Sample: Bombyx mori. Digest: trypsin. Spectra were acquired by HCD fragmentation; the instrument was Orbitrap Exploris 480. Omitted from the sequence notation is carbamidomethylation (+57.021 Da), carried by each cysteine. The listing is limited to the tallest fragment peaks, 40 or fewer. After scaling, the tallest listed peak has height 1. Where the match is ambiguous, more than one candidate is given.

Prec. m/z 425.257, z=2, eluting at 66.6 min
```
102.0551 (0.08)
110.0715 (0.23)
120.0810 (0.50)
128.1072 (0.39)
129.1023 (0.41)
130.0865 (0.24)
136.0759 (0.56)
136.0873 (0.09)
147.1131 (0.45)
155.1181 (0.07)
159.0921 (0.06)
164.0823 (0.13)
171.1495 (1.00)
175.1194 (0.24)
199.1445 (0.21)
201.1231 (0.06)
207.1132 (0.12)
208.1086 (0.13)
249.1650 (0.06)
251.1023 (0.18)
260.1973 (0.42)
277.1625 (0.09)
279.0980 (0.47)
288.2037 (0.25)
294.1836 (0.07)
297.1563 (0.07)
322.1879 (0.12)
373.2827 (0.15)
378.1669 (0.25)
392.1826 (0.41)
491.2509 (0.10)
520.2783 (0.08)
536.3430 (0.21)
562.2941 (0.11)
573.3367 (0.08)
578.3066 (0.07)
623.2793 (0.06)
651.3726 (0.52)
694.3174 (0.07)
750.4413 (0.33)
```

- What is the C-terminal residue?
  Lysine (K).

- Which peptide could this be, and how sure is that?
  VVDYLLK (very high, 99%)

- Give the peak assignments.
  - 171.1495: a2
- 136.0759: immonium Y
- 651.3726: y5
- 279.0980: int(DY)
- 147.1131: y1
- 260.1973: y2
- 129.1023: y1-H2O
- 392.1826: int(DYL)
- 750.4413: y6
- 378.1669: int(VDY)
- 130.0865: y1-NH3
- 199.1445: b2
- 536.3430: y4
- 251.1023: int(DY-CO)
- 373.2827: y3
- 491.2509: int(VDYL)